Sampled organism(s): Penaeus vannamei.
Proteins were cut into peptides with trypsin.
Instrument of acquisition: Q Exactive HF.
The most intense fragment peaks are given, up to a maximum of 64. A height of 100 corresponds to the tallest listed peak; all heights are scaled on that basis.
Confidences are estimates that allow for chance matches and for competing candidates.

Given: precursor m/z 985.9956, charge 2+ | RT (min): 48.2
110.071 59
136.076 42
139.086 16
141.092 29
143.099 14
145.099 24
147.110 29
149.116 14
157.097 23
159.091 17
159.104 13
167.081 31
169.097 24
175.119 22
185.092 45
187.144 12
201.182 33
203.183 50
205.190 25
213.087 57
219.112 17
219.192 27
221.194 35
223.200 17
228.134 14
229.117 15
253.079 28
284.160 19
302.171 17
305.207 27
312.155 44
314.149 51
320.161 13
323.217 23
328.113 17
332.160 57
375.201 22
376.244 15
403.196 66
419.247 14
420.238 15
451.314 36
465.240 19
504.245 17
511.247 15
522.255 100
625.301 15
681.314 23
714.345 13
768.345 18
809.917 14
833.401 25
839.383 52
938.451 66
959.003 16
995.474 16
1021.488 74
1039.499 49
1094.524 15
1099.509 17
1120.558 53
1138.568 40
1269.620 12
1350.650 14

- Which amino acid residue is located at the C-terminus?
  Threonine, T.

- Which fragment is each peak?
  522.255: y5, 833.401: y8 +PDV, 465.240: b1 +(+304.21)-C(+57.02), 681.314: b3 +SE, 768.345: b4 +S, 839.383: b5 +A, 938.451: b6 +V, 1039.499: b7 +T, 1138.568: b8 +V, 1350.650: b10 +PD, 320.161: y3-H2O, 504.245: y5-H2O, 1021.488: b7-H2O, 1120.558: b8-H2O, 284.160: VPS internal, 312.155: VPD internal, 314.149: PSF-H2O internal, 332.160: PSF internal, 403.196: PSFA internal

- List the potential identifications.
  (+304.21)-C(+57.02)SESAVTVPDVPSFAT
ID confidence: 0.90

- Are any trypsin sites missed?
  Count: 0.

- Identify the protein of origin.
  Hemocyanin subunit L1 (A0A059TGC6), residues 546 to 561; the same sequence is also encoded elsewhere (other genes: 3).